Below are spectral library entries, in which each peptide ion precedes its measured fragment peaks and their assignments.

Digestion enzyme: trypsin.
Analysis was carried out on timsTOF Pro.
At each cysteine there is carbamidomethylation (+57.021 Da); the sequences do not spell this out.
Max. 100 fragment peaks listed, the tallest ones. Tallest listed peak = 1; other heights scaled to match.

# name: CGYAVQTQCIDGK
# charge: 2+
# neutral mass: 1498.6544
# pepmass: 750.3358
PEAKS
mz=219.0930 int=0.022 / mz=244.1639 int=0.041 / mz=257.1341 int=0.056 / mz=258.1329 int=0.022 / mz=268.1055 int=0.047 / mz=270.1056 int=0.022 /
mz=285.1312 int=0.237 / mz=334.1056 int=0.217 / mz=353.1273 int=0.138 "a3" / mz=376.2154 int=0.032 / mz=381.1228 int=0.253 "b3" / mz=383.1278 int=0.022 /
mz=388.1540 int=0.025 / mz=391.1433 int=0.042 / mz=405.1423 int=0.213 / mz=407.1566 int=0.025 / mz=407.2347 int=0.026 / mz=432.2421 int=0.037 "y4" /
mz=435.1630 int=0.031 / mz=452.1579 int=0.126 "b4" / mz=457.2004 int=0.022 / mz=481.2565 int=0.039 / mz=505.2084 int=0.039 / mz=523.2314 int=0.128 "a5" /
mz=527.2045 int=0.042 / mz=539.2793 int=0.035 / mz=542.8853 int=0.022 / mz=551.2261 int=0.096 "b5" / mz=555.2399 int=0.026 / mz=567.2702 int=0.054 /
mz=592.2709 int=0.052 "y5" / mz=606.2437 int=0.022 / mz=609.7895 int=0.063 / mz=617.2559 int=0.033 / mz=627.7985 int=0.026 / mz=633.3179 int=0.030 /
mz=638.3431 int=0.065 / mz=641.8102 int=0.023 "y11++" / mz=642.8141 int=0.032 / mz=656.8140 int=0.053 / mz=668.2985 int=0.053 / mz=668.8207 int=0.040 /
mz=679.2794 int=0.033 "b6" / mz=700.3207 int=0.029 / mz=703.2977 int=0.042 "y6-NH3" / mz=719.3293 int=0.030 / mz=720.3416 int=0.131 "y6" / mz=720.8591 int=0.022 /
mz=740.8352 int=0.039 / mz=742.2872 int=0.031 / mz=746.3096 int=0.028 / mz=747.3608 int=0.042 / mz=754.3508 int=0.054 / mz=779.3356 int=0.050 /
mz=810.3571 int=0.054 / mz=821.3782 int=0.160 "y7" / mz=823.3784 int=0.045 / mz=823.4201 int=0.038 / mz=828.3679 int=0.055 / mz=877.4074 int=0.024 /
mz=880.4476 int=0.204 / mz=890.3793 int=0.028 "b8-H2O" / mz=892.4189 int=0.036 / mz=915.4279 int=0.060 / mz=920.4129 int=0.036 / mz=932.4076 int=0.076 "y8-NH3" /
mz=932.4280 int=0.071 / mz=936.4505 int=0.026 / mz=949.4389 int=0.251 "y8" / mz=991.4283 int=0.024 / mz=995.4742 int=0.462 / mz=995.5172 int=0.118 /
mz=1020.4575 int=0.086 / mz=1048.5060 int=0.240 "y9" / mz=1073.5173 int=0.045 / mz=1075.5327 int=0.026 / mz=1094.5466 int=0.118 / mz=1101.5460 int=0.072 "y10-H2O" /
mz=1113.5237 int=0.037 / mz=1119.5298 int=0.253 "y10" / mz=1164.5709 int=0.058 / mz=1167.5717 int=0.023 / mz=1185.5616 int=0.038 / mz=1215.5743 int=0.123 /
mz=1216.5769 int=0.526 / mz=1237.4813 int=0.048 / mz=1275.5660 int=0.040 / mz=1276.5490 int=0.036 / mz=1282.5977 int=0.022 "y11" / mz=1283.6046 int=0.031 "y11 iso1" /
mz=1295.5911 int=0.064 / mz=1353.6334 int=0.103 / mz=1434.6667 int=0.088 / mz=1434.6891 int=0.129 / mz=1464.6244 int=0.037 / mz=1481.6343 int=0.163 /
mz=1483.7389 int=0.047 / mz=1498.5912 int=0.096 / mz=1498.7767 int=0.359 / mz=1499.6874 int=1.000
Confidence in the match: 99%

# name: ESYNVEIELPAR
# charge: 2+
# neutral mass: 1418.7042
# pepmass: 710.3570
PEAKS
mz=251.0991 int=0.017 "internal SY" / mz=283.0891 int=0.016 / mz=309.1056 int=0.020 / mz=313.4777 int=0.020 / mz=316.1470 int=0.017 / mz=325.1454 int=0.016 /
mz=326.1790 int=0.017 "y3-NH3" / mz=343.2074 int=0.181 "y3" / mz=344.1294 int=0.018 / mz=347.1306 int=0.016 / mz=359.1708 int=0.018 / mz=362.1297 int=0.041 "b3-H2O" /
mz=363.1376 int=0.033 / mz=372.1902 int=0.016 / mz=375.1259 int=0.017 / mz=377.1874 int=0.021 / mz=394.1405 int=0.017 / mz=413.6848 int=0.028 /
mz=417.1759 int=0.024 / mz=431.1548 int=0.046 / mz=441.1412 int=0.018 / mz=446.1789 int=0.017 / mz=448.1814 int=0.024 / mz=449.1627 int=0.030 /
mz=456.2898 int=0.120 "y4" / mz=461.2017 int=0.046 / mz=462.7059 int=0.017 / mz=464.2110 int=0.048 "internal SYNV" / mz=466.1945 int=0.025 "a4" / mz=476.1741 int=0.072 "b4-H2O" /
mz=477.1581 int=0.024 "b4-NH3" / mz=494.1868 int=0.069 "b4" / mz=530.2195 int=0.017 / mz=543.1854 int=0.019 / mz=547.2354 int=0.118 / mz=549.2155 int=0.016 /
mz=558.2162 int=0.028 / mz=564.6768 int=0.018 / mz=565.2628 int=0.023 "a5" / mz=575.2404 int=0.166 "b5-H2O" / mz=578.2059 int=0.018 / mz=579.5397 int=0.018 /
mz=585.3041 int=0.018 / mz=585.3332 int=0.417 "y5" / mz=593.2544 int=0.150 "b5" / mz=595.3257 int=0.017 / mz=605.7331 int=0.024 / mz=609.7943 int=0.017 /
mz=623.3405 int=0.020 / mz=629.2355 int=0.027 / mz=637.7532 int=0.016 / mz=657.2775 int=0.039 / mz=667.7544 int=0.017 / mz=675.3644 int=0.018 /
mz=678.7958 int=0.027 / mz=688.2999 int=0.026 / mz=688.3459 int=0.018 / mz=689.2626 int=0.020 / mz=692.8452 int=0.016 / mz=698.4164 int=0.458 "y6" /
mz=698.4499 int=0.036 / mz=701.3420 int=0.046 / mz=701.7900 int=0.018 / mz=702.3712 int=0.035 / mz=702.8638 int=0.017 / mz=704.2711 int=0.040 /
mz=704.2852 int=0.065 "b6-H2O" / mz=705.6226 int=0.017 / mz=708.4115 int=0.020 / mz=722.2994 int=0.036 "b6" / mz=740.2834 int=0.023 / mz=767.4318 int=0.017 /
mz=772.7309 int=0.016 / mz=799.4203 int=0.019 / mz=809.4446 int=0.088 "y7-H2O" / mz=811.3724 int=0.016 / mz=821.8620 int=0.022 / mz=827.4576 int=1.000 "y7" /
mz=827.5079 int=0.030 / mz=827.5513 int=0.016 / mz=836.3777 int=0.033 / mz=837.4393 int=0.074 / mz=839.4493 int=0.016 / mz=861.4528 int=0.025 /
mz=863.9642 int=0.026 / mz=871.3727 int=0.018 / mz=875.3586 int=0.016 / mz=926.5250 int=0.147 "y8" / mz=928.5330 int=0.037 / mz=946.4230 int=0.016 /
mz=1006.5336 int=0.017 / mz=1011.5227 int=0.045 / mz=1019.5079 int=0.019 / mz=1022.5350 int=0.037 / mz=1027.5255 int=0.019 / mz=1040.5688 int=0.333 "y9" /
mz=1204.6169 int=0.037 / mz=1420.5619 int=0.114 / mz=1834.7073 int=0.036 / mz=2130.4185 int=0.047
Confidence in the match: 99%

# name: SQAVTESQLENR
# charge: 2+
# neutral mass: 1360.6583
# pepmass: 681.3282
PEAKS
mz=216.0954 int=0.068 "b2" / mz=238.0374 int=0.051 / mz=287.1306 int=0.099 "b3" / mz=287.1541 int=0.045 / mz=288.0970 int=0.046 / mz=289.1600 int=0.108 "y2" /
mz=289.1721 int=0.042 / mz=304.1119 int=0.062 / mz=305.1645 int=0.040 / mz=306.1089 int=0.040 / mz=328.1582 int=0.061 / mz=328.1830 int=0.062 /
mz=341.1875 int=0.043 / mz=342.1176 int=0.067 / mz=370.2127 int=0.047 / mz=373.2131 int=0.051 / mz=376.1587 int=0.040 / mz=386.2027 int=0.046 "b4" /
mz=387.6082 int=0.053 / mz=418.1975 int=0.057 "y3" / mz=423.1674 int=0.046 / mz=444.6014 int=0.043 / mz=450.7483 int=0.041 / mz=456.2217 int=0.059 /
mz=466.2019 int=0.050 / mz=474.6865 int=0.054 / mz=512.2151 int=0.084 / mz=513.7552 int=0.053 / mz=515.2477 int=0.045 / mz=531.2361 int=0.041 /
mz=531.2891 int=0.202 "y4" / mz=537.2396 int=0.043 / mz=562.6933 int=0.058 / mz=582.7045 int=0.041 / mz=591.2852 int=0.066 / mz=596.2165 int=0.053 /
mz=597.2324 int=0.072 / mz=604.2845 int=0.046 / mz=607.6671 int=0.045 / mz=614.7914 int=0.042 / mz=615.2626 int=0.040 / mz=615.2860 int=0.075 /
mz=616.2330 int=0.042 / mz=624.7528 int=0.047 / mz=626.8011 int=0.172 / mz=627.3069 int=0.234 / mz=627.8149 int=0.265 / mz=632.6871 int=0.058 /
mz=634.2839 int=0.065 / mz=634.7744 int=0.063 / mz=636.2709 int=0.050 / mz=644.3301 int=0.253 / mz=646.2883 int=0.048 / mz=647.2628 int=0.040 /
mz=650.7393 int=0.040 / mz=652.8321 int=0.045 / mz=659.3441 int=0.290 "y5" / mz=660.2560 int=0.053 / mz=663.8158 int=0.061 / mz=664.3055 int=0.054 /
mz=665.2880 int=0.063 / mz=672.8691 int=0.060 / mz=673.2236 int=0.053 / mz=673.7615 int=0.048 / mz=674.3282 int=0.066 / mz=687.2867 int=0.053 /
mz=691.3084 int=0.039 / mz=704.8928 int=0.056 / mz=715.3150 int=0.059 / mz=742.3045 int=0.085 / mz=743.3615 int=0.040 / mz=746.3712 int=0.441 "y6" /
mz=746.4031 int=0.048 / mz=756.3568 int=0.089 / mz=759.3673 int=0.226 / mz=777.3922 int=0.057 / mz=807.3939 int=0.453 / mz=808.2806 int=0.044 /
mz=827.3729 int=0.041 / mz=858.4119 int=0.046 "y7-NH3" / mz=875.4148 int=0.312 "y7" / mz=905.3740 int=0.050 / mz=925.4214 int=0.042 / mz=935.4487 int=0.200 /
mz=956.4844 int=0.106 / mz=958.4694 int=0.063 "y8-H2O" / mz=976.4666 int=1.000 "y8" / mz=1012.4394 int=0.040 / mz=1017.4094 int=0.061 / mz=1026.5226 int=0.048 /
mz=1046.4879 int=0.397 / mz=1058.4990 int=0.047 "y9-NH3" / mz=1063.5138 int=0.246 / mz=1075.5314 int=0.512 "y9" / mz=1128.5511 int=0.248 "y10-H2O" / mz=1146.5811 int=0.237 "y10" /
mz=1192.5059 int=0.090 / mz=1342.6075 int=0.196 / mz=1362.6453 int=0.264 / mz=1658.9072 int=0.164
Confidence in the match: 90%

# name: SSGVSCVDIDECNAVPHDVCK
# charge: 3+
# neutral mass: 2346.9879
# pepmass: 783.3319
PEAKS
mz=331.1591 int=0.069 "b4" / mz=331.1706 int=0.035 / mz=391.6503 int=0.062 / mz=404.1266 int=0.044 / mz=428.1342 int=0.032 / mz=462.1666 int=0.193 "internal SCVD" /
mz=513.7624 int=0.039 / mz=520.2539 int=0.036 "y9++" / mz=522.2330 int=0.033 / mz=543.1953 int=0.065 / mz=544.2840 int=0.045 / mz=575.2191 int=0.033 /
mz=585.7297 int=0.045 / mz=593.3479 int=0.035 / mz=607.2607 int=0.040 / mz=617.0129 int=0.056 / mz=619.8520 int=0.046 / mz=638.2490 int=0.054 /
mz=638.3125 int=0.033 / mz=645.2786 int=0.055 / mz=655.9736 int=0.057 / mz=657.2009 int=0.035 / mz=657.2935 int=0.035 / mz=658.2972 int=0.264 "y5" /
mz=664.7831 int=0.041 "y11++" / mz=668.7327 int=0.039 / mz=672.2623 int=0.033 / mz=673.2114 int=0.036 / mz=676.2830 int=0.034 / mz=679.3453 int=0.036 /
mz=686.9756 int=0.037 / mz=702.3452 int=0.048 / mz=705.2872 int=0.065 / mz=709.5618 int=0.045 / mz=709.6622 int=0.038 / mz=712.9626 int=0.033 /
mz=713.8015 int=0.032 "y12-NH3++" / mz=716.3042 int=0.035 / mz=717.5530 int=0.040 / mz=719.3083 int=0.040 / mz=719.9823 int=0.042 / mz=721.6561 int=0.051 /
mz=722.3102 int=0.039 "y12++" / mz=723.1418 int=0.048 / mz=723.3277 int=0.033 / mz=723.9909 int=0.051 / mz=725.3691 int=0.040 / mz=725.9783 int=0.046 /
mz=731.3449 int=0.034 / mz=738.7872 int=0.037 / mz=755.1351 int=0.045 / mz=755.3448 int=0.644 "y6" / mz=755.4156 int=0.053 / mz=757.3694 int=0.045 /
mz=759.9933 int=0.058 / mz=761.3403 int=0.040 / mz=765.9881 int=0.047 / mz=768.2977 int=0.051 / mz=768.6111 int=0.053 / mz=771.9905 int=0.077 /
mz=772.6785 int=0.042 / mz=774.5654 int=0.038 / mz=777.3126 int=0.045 / mz=778.3132 int=0.054 / mz=778.8414 int=0.044 "y13++" / mz=800.3885 int=0.034 /
mz=808.3475 int=0.035 / mz=808.3788 int=0.033 / mz=817.4770 int=0.035 / mz=836.3573 int=0.046 "y14++" / mz=836.3801 int=0.035 / mz=836.8575 int=0.119 /
mz=869.3574 int=0.039 / mz=872.3480 int=0.081 / mz=886.9339 int=0.034 / mz=887.3839 int=0.082 "b9-H2O" / mz=896.8012 int=0.034 / mz=899.8701 int=0.043 /
mz=902.4771 int=0.035 / mz=904.0865 int=0.048 / mz=917.3661 int=0.077 / mz=919.3547 int=0.048 / mz=964.3849 int=0.036 / mz=965.9802 int=0.039 /
mz=966.3951 int=0.048 / mz=966.9161 int=0.125 / mz=966.9761 int=0.041 / mz=967.5036 int=0.042 / mz=1000.9049 int=0.038 "y17-NH3++" / mz=1009.9675 int=0.037 /
mz=1014.5391 int=0.038 / mz=1017.4374 int=0.049 / mz=1018.3593 int=0.038 / mz=1052.4313 int=0.041 / mz=1245.4751 int=0.034 / mz=1770.7795 int=0.205 "y15" /
mz=1930.8247 int=0.196 "y16" / mz=2017.8418 int=0.474 "y17" / mz=2173.9294 int=0.139 "y19" / mz=2346.9495 int=1.000
Confidence in the match: 99%

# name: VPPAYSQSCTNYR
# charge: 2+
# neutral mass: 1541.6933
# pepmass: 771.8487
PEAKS
mz=266.1546 int=0.010 / mz=376.0125 int=0.010 / mz=390.1600 int=0.012 / mz=469.7350 int=0.012 / mz=529.2826 int=0.018 / mz=554.2747 int=0.011 /
mz=564.2328 int=0.010 / mz=586.8057 int=0.010 / mz=632.2013 int=0.010 / mz=665.2849 int=0.012 "y11-NH3++" / mz=678.7847 int=0.014 / mz=707.0959 int=0.011 /
mz=713.3039 int=0.012 "y5" / mz=714.2001 int=0.010 / mz=722.8484 int=0.012 / mz=751.8303 int=0.014 / mz=762.8513 int=0.026 "p-H2O++" / mz=800.3319 int=0.030 "y6" /
mz=801.3690 int=0.011 / mz=1015.4198 int=0.027 "y8" / mz=1016.4183 int=0.032 "y8 iso1" / mz=1178.4800 int=0.017 "y9" / mz=1179.4843 int=0.021 "y9 iso1" / mz=1249.5084 int=0.010 "y10" /
mz=1250.5182 int=0.015 "y10 iso1" / mz=1346.5731 int=0.264 "y11" / mz=1443.6271 int=1.000 "y12" / mz=1526.6851 int=0.061 / mz=1542.6899 int=0.465 "p" / mz=1543.7517 int=0.045 /
mz=1544.7104 int=0.121
Confidence in the match: 99%

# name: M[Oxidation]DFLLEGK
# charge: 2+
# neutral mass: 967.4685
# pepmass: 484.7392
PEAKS
mz=205.1341 int=0.099 / mz=239.0779 int=0.095 / mz=245.0910 int=0.181 / mz=249.1247 int=0.091 / mz=254.1568 int=0.102 / mz=261.1593 int=0.158 /
mz=262.1576 int=0.106 / mz=263.0661 int=0.119 "b2" / mz=273.0822 int=0.289 / mz=275.0694 int=0.060 / mz=282.1598 int=0.078 / mz=300.1569 int=0.115 /
mz=301.0770 int=0.061 / mz=302.0847 int=0.119 / mz=315.1630 int=0.339 "y3-H2O" / mz=315.1724 int=0.332 / mz=316.1805 int=0.175 / mz=318.1186 int=0.076 /
mz=318.1465 int=0.527 / mz=328.1254 int=0.093 / mz=328.1368 int=0.063 / mz=333.1712 int=0.201 / mz=333.1798 int=0.171 "y3" / mz=333.1884 int=0.086 /
mz=343.1570 int=0.095 / mz=343.1832 int=0.073 / mz=346.1406 int=0.395 "b3-CH4SO" / mz=356.2127 int=0.112 / mz=356.2334 int=0.065 / mz=358.6978 int=0.132 /
mz=359.1768 int=0.112 / mz=374.2423 int=0.097 "internal FLL" / mz=376.1861 int=0.082 "internal DFL" / mz=380.1990 int=0.114 / mz=382.1438 int=0.184 "a3" / mz=383.2027 int=0.074 /
mz=386.1688 int=0.071 / mz=387.1693 int=0.082 / mz=392.1259 int=0.089 "b3-H2O" / mz=392.1539 int=0.089 / mz=410.1368 int=1.000 "b3" / mz=410.2393 int=0.086 /
mz=412.1818 int=0.145 / mz=413.2187 int=0.086 / mz=416.2152 int=0.114 / mz=438.2336 int=0.095 / mz=444.2471 int=0.110 / mz=446.2593 int=0.920 "y4" /
mz=448.2679 int=0.099 / mz=458.2644 int=0.067 / mz=459.2199 int=0.141 "b4-CH4SO" / mz=459.2358 int=0.130 / mz=475.2855 int=0.084 / mz=488.1760 int=0.080 /
mz=490.2705 int=0.110 / mz=494.1587 int=0.130 / mz=495.2450 int=0.056 / mz=499.2510 int=0.073 / mz=499.2650 int=0.076 / mz=500.2551 int=0.086 /
mz=506.2015 int=0.110 / mz=512.2223 int=0.060 / mz=523.2060 int=0.061 / mz=523.2239 int=0.073 "b4" / mz=541.3314 int=0.153 "y5-H2O" / mz=544.2327 int=0.091 /
mz=553.3192 int=0.091 / mz=554.2949 int=0.082 / mz=559.3424 int=0.983 "y5" / mz=569.3286 int=0.074 / mz=571.2637 int=0.112 / mz=572.3113 int=0.069 /
mz=573.3149 int=0.073 / mz=583.3415 int=0.127 / mz=588.2446 int=0.088 / mz=588.2598 int=0.097 / mz=598.2635 int=0.115 / mz=600.3034 int=0.060 /
mz=618.2891 int=0.127 "b5-H2O" / mz=618.3281 int=0.110 / mz=628.2944 int=0.097 / mz=639.2175 int=0.101 / mz=647.3387 int=0.117 / mz=655.3262 int=0.078 /
mz=689.4021 int=0.071 / mz=691.3538 int=0.086 / mz=706.4089 int=0.592 "y6" / mz=706.4404 int=0.130 / mz=712.3086 int=0.073 / mz=716.3967 int=0.257 /
mz=765.3406 int=0.093 "b6" / mz=767.4056 int=0.078 / mz=779.4331 int=0.084 / mz=805.5104 int=0.095 / mz=807.4637 int=0.093 / mz=814.4139 int=0.134 /
mz=821.4357 int=0.246 "y7" / mz=822.4366 int=0.307 / mz=831.4268 int=0.210 / mz=833.4194 int=0.155
Confidence in the match: 99%